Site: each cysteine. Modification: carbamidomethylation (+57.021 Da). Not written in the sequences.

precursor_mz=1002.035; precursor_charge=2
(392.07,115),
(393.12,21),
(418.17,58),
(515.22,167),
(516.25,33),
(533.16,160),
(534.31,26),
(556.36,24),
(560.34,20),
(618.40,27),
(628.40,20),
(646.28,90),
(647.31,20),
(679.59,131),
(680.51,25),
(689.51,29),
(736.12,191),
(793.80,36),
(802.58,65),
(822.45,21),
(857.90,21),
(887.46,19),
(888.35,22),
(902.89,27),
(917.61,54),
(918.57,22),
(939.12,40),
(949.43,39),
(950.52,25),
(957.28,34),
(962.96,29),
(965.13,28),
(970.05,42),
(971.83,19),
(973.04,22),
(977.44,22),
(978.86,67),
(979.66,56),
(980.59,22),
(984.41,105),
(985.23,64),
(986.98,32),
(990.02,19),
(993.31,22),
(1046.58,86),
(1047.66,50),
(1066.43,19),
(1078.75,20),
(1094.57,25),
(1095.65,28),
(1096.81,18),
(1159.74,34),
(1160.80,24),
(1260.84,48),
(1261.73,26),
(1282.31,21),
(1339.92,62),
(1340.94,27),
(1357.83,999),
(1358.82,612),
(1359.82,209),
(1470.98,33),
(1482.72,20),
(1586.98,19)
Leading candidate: [Formyl]-IFEDIPTLEDLAETLKK
Confidence: 85%
Mods: formylation on the N-terminus | Explained intensity: 67% | Protein match: Gamma-interferon-inducible protein 16 (IFI16, Q16666) | Location: 68-84 | Protein's organism: Homo sapiens | Observed mass: 2002.055 Da | Residues whose order the peaks leave open: I1-E3, A12-K17
Peak annotations:
(392.07,115) = ?,
(393.12,21) = ?,
(418.17,58) = b(3),
(515.22,167) = b(4)-H2O,
(516.25,33) = b(4)-H2O iso1,
(533.16,160) = b(4),
(534.31,26) = b(4) iso1,
(556.36,24) = ?,
(560.34,20) = ?,
(618.40,27) = ?,
(628.40,20) = b(5)-H2O,
(646.28,90) = b(5),
(647.31,20) = b(5) iso1,
(679.59,131) = y(12)^2,
(680.51,25) = ?,
(689.51,29) = y(6),
(736.12,191) = y(13)^2,
(793.80,36) = ?,
(802.58,65) = y(7),
(822.45,21) = ?,
(857.90,21) = ?,
(887.46,19) = ?,
(888.35,22) = ?,
(902.89,27) = ?,
(917.61,54) = y(8),
(918.57,22) = y(8) iso1,
(939.12,40) = ?,
(949.43,39) = ?,
(950.52,25) = ?,
(957.28,34) = ?,
(962.96,29) = ?,
(965.13,28) = ?,
(970.05,42) = ?,
(971.83,19) = ?,
(973.04,22) = ?,
(977.44,22) = ?,
(978.86,67) = ?,
(979.66,56) = ?,
(980.59,22) = ?,
(984.41,105) = ?,
(985.23,64) = ?,
(986.98,32) = ?,
(990.02,19) = ?,
(993.31,22) = ?,
(1046.58,86) = y(9),
(1047.66,50) = y(9) iso1,
(1066.43,19) = ?,
(1078.75,20) = ?,
(1094.57,25) = ?,
(1095.65,28) = ?,
(1096.81,18) = ?,
(1159.74,34) = y(10),
(1160.80,24) = y(10) iso1,
(1260.84,48) = y(11),
(1261.73,26) = y(11) iso1,
(1282.31,21) = ?,
(1339.92,62) = y(12)-H2O,
(1340.94,27) = ?,
(1357.83,999) = y(12),
(1358.82,612) = y(12) iso1,
(1359.82,209) = ?,
(1470.98,33) = y(13),
(1482.72,20) = ?,
(1586.98,19) = ?

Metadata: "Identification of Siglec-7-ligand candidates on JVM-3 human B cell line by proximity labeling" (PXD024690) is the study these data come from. The sample originates from Homo sapiens. Siglec-7-Fc/anti-FLAG-HRP proximity biotin-tyramide labeling of JVM-3 cells; streptavidin pull-down, short SDS-PAGE, in-gel trypsin digestion; LC-MS/MS on Orbitrap Elite. The sample: strain: JVM-3; material: cells; treatment: Siglec-7-Fc bait; extract: streptavidin pull-down of proximity-biotinylated proteins. The protease here was trypsin. Setup: LTQ Orbitrap Elite, CID. Fragments were measured at unit resolution, so match them within 0.5 m/z.